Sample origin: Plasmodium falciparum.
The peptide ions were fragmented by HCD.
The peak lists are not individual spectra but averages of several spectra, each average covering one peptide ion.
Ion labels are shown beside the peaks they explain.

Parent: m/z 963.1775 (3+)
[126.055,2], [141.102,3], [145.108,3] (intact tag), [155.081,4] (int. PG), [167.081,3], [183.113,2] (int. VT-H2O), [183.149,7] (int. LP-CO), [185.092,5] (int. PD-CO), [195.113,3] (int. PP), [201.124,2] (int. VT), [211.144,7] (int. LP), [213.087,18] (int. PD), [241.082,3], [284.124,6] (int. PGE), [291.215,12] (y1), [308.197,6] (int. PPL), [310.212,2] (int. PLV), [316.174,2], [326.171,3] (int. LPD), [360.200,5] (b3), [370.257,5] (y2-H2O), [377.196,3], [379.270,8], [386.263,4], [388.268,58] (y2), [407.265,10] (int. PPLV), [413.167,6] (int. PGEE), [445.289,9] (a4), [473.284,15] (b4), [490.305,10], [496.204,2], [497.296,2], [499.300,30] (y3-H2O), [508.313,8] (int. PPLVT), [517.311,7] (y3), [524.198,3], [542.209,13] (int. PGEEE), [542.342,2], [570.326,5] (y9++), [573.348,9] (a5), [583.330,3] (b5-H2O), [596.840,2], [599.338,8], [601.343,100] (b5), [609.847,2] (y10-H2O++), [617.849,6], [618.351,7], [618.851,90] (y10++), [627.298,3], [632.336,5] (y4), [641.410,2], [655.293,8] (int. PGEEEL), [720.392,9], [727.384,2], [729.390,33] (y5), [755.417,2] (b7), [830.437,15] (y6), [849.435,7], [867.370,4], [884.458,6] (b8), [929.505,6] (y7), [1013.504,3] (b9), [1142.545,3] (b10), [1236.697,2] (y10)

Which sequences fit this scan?
(+144.10)-GTGLQPGEEELPDIAPPLVTPDEPK(+144.10) (secure, 99%)

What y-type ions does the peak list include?
y1, y2, y3, y4, y5, y6, y7, y9 and y10.

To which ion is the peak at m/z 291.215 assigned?
The peak at m/z 291.215 is the ion y1, which here means the last residue (K), charge 1+.